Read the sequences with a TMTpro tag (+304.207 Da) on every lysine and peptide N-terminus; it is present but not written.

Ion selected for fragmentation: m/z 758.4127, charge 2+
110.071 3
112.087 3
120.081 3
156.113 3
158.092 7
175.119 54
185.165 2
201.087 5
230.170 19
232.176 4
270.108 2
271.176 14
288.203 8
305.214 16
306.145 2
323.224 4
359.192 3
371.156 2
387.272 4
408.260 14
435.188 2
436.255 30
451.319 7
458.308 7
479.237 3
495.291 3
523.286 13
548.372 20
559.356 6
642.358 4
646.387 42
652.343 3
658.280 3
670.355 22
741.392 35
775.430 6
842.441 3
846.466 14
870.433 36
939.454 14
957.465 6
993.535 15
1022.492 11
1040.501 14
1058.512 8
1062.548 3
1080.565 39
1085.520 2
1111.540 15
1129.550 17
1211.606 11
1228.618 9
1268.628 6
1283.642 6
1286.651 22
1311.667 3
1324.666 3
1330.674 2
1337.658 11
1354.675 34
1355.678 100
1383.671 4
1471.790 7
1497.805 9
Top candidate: MSFAESTAVLR (confidence 99%)
Modified residues: only the fixed ones | Molecular formula: C60[13C]7H111N15[15N]2O20S | Mass error: +1.4 ppm | Explained intensity: 62% | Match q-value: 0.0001 | Protein: Titin (Ttn, A2ASS6) | Neutral mass: 1514.811 Da | Residues whose order the peaks leave open: none
Peaks accounted for: 112.087 (immonium R-NH3), 120.081 (immonium F), 158.092 (y1-NH3), 175.119 (y1), 201.087 (AE internal), 271.176 (y2-NH3), 288.203 (y2), 305.214 (cleaved tag), 306.145 (SFA internal), 359.192 (STAV internal), 387.272 (y3), 408.260 (a1), 435.188 (SFAE internal), 436.255 (b1), 458.308 (y4), 495.291 (a2), 523.286 (b2), 559.356 (y5), 642.358 (a3), 646.387 (y6), 652.343 (b3-H2O), 670.355 (b3), 741.392 (b4), 775.430 (y7), 842.441 (a5), 846.466 (y8), 870.433 (b5), 939.454 (b6-H2O), 957.465 (b6), 993.535 (y9), 1040.501 (b7-H2O), 1058.512 (b7), 1062.548 (y10-H2O), 1080.565 (y10), 1111.540 (b8-H2O), 1129.550 (b8), 1228.618 (b9)

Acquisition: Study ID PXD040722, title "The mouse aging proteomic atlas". organism=Mus musculus. Recorded for this sample: strain: C57BL/6J; genotype: wild type; mixed in run: ages 6, 15, 24 and 30 months. Enzyme: trypsin. Spectra from Orbitrap Fusion Lumos.